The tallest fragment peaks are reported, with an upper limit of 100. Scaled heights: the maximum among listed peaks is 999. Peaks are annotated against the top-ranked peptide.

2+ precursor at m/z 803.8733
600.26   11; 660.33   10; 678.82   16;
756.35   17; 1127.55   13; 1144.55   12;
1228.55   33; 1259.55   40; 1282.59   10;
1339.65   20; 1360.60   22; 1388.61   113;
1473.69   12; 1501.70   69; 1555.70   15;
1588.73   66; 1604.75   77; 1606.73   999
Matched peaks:
mz,ion
600.26,y5
756.35,y6
1127.55,y9
678.82,y11²⁺
1144.55,b9
1388.61,b11
1501.70,b12
1339.65,y11-NH3
1606.73,prec
Assignment: SYQTNKERHDELS
Confidence: very high, 99%
Mods: none | Elemental formula: C66H103N21O26 | Calculated monoisotopic mass: 1605.7383 Da | Mass error: -3.9 ppm | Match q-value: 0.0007 | Protein match: Cystatin-B (Cstb, Q62426) | Neutral mass: 1605.732 Da | Residues the ladder does not order: S1-Y2, Q3-T4, N5-E7, D10-E11

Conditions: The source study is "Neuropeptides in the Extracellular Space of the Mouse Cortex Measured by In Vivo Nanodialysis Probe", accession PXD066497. Sample origin: Mus musculus. No enzymatic digestion preceded the measurement of these peptides. Spectra from timsTOF Pro.